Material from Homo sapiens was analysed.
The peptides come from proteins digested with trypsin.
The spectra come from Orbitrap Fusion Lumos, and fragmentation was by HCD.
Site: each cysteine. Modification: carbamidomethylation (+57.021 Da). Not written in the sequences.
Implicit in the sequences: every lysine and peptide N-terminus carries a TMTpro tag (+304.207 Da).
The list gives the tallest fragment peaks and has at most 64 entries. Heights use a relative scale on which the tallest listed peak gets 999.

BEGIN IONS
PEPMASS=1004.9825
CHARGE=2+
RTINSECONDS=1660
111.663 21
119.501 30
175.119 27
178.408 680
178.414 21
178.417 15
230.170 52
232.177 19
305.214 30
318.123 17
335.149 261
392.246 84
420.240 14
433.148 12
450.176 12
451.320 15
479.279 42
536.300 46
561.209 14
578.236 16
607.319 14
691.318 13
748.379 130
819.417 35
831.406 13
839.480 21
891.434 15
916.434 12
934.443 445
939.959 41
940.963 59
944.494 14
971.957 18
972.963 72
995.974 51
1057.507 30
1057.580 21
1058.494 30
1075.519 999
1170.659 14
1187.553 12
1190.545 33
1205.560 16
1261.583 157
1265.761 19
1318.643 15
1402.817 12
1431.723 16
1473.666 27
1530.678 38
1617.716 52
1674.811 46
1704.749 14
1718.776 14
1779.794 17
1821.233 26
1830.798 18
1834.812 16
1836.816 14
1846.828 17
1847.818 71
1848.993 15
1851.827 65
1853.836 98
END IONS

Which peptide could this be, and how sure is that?
SSGPDADPSSLLQDCR - confident

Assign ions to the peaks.
175.119 (y1), 305.214 (cleaved tag), 318.123 (y2-NH3), 335.149 (y2), 392.246 (b1), 433.148 (y3-NH3), 450.176 (y3), 479.279 (b2), 536.300 (b3), 561.209 (y4-NH3), 578.236 (y4), 691.318 (y5), 748.379 (b5), 819.417 (b6), 891.434 (y7), 916.434 (b7-H2O), 934.443 (b7), 995.974 (p-H2O 2+), 1057.507 (y9-H2O), 1058.494 (y9-NH3), 1075.519 (y9), 1187.553 (b10-H2O), 1190.545 (y10), 1205.560 (b10), 1261.583 (y11), 1318.643 (b11), 1431.723 (b12), 1473.666 (y13), 1530.678 (y14), 1617.716 (y15), 1674.811 (b14)